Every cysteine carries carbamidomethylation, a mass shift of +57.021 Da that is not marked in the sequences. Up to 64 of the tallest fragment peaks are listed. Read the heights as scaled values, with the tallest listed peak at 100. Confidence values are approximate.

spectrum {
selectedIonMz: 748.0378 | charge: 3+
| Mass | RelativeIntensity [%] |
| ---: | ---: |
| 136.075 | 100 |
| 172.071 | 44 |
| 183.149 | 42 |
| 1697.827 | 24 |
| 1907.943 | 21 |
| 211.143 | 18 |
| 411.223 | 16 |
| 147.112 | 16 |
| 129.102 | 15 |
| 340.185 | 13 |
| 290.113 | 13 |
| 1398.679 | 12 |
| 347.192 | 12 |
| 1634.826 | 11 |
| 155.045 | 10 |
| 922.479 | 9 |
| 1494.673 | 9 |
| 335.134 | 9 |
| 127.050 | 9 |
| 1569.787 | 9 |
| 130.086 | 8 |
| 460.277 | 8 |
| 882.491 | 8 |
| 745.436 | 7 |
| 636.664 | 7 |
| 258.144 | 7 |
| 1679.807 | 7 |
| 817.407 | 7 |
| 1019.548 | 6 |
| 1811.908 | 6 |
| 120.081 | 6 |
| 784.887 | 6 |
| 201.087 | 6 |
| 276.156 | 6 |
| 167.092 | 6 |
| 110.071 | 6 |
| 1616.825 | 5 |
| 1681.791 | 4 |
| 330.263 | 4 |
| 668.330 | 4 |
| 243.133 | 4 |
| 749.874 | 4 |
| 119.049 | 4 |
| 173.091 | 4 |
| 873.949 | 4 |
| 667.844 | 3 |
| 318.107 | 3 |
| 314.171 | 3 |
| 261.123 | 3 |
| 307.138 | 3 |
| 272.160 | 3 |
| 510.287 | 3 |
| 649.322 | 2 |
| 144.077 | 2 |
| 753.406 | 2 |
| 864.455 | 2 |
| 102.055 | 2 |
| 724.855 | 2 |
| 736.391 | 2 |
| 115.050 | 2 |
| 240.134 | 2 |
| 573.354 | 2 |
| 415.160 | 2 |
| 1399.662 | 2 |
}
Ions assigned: 136.075 imm(Y) | 172.071 b2 | 183.149 PI-CO internal | 1697.827 y15 | 1907.943 y17 | 211.143 PI internal | 411.223 PIEA internal | 147.112 y1 | 129.102 y1-H2O | 340.185 PIE internal | 1398.679 y12 | 347.192 y3 | 155.045 b2-NH3 | 335.134 b3 | 130.086 y1-NH3 | 460.277 y4 | 882.491 y8 | 745.436 y7 | 636.664 y17+++ | 258.144 y2-H2O | 1679.807 y15-H2O | 1019.548 y9 | 784.887 y14++ | 201.087 EA internal | 276.156 y2 | 110.071 imm(H) | 243.133 IE internal | 173.091 TA internal | 318.107 b3-NH3 | 314.171 IEA internal | 261.123 YP internal | 307.138 a3 | 272.160 AVT internal | 510.287 y9++ | 649.322 y11++ | 144.077 a2 | 102.055 imm(E) | 573.354 y5 | 415.160 b4-NH3
Proposed peptide: GNYPIEAVTMM(ox)HHTALLAEK
Confidence: 65%
Also possible: GNYPIEAVTM(ox)MHHTALLAEK (prob. 35%)
Too few site-determining ions to place the modification firmly.
Protein: Pyruvate kinase (DASC09_000290, A0AAV5QDD5)
Measured neutral mass: 2241.092 Da

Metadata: Sample organism: Saccharomycopsis capsularis. Conditions of this sample: strain: CBS5638; material: cells; treatment: sporulation; time: 24 days; medium: YM agar. Protease for the digest: trypsin. Run on Q Exactive. Fragments with a clear isotope pattern were recalculated as singly charged ions.